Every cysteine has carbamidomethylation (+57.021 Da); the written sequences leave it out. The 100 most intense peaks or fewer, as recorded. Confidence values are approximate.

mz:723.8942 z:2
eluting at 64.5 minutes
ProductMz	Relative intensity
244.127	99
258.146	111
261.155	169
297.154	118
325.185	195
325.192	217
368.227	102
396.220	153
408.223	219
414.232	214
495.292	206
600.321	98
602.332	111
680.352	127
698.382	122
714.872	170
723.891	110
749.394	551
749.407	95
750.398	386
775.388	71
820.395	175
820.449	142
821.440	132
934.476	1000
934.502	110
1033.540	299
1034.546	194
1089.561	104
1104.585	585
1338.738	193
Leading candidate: GVSVAVNANNLFNK
Reliability: 99%
PTMs: none
Molecular formula: C63H103N19O20
Precursor error: +7.7 ppm
Observed mass: 1445.774 Da
Stretches of unproven order: G1-S3, N7-A8, N9-L11, N13-K14
What each peak is: 261.16 y2, 408.22 y3, 749.39 y6, 934.48 y8, 1033.54 y9, 1104.59 y10, 602.33 y11 2+, 244.13 b3, 414.23 b5, 698.38 b8, 325.19 b4-H2O, 396.22 b5-H2O, 495.29 b6-H2O, 714.87 p-H2O 2+, 723.89 p 2+, 258.15 internal SVA, 750.40 y6 isotope, 1034.55 y9 isotope

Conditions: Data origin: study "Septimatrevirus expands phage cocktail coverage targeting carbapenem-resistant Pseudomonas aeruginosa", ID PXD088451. The digest was prepared with trypsin. The mass spectrometer was timsTOF HT.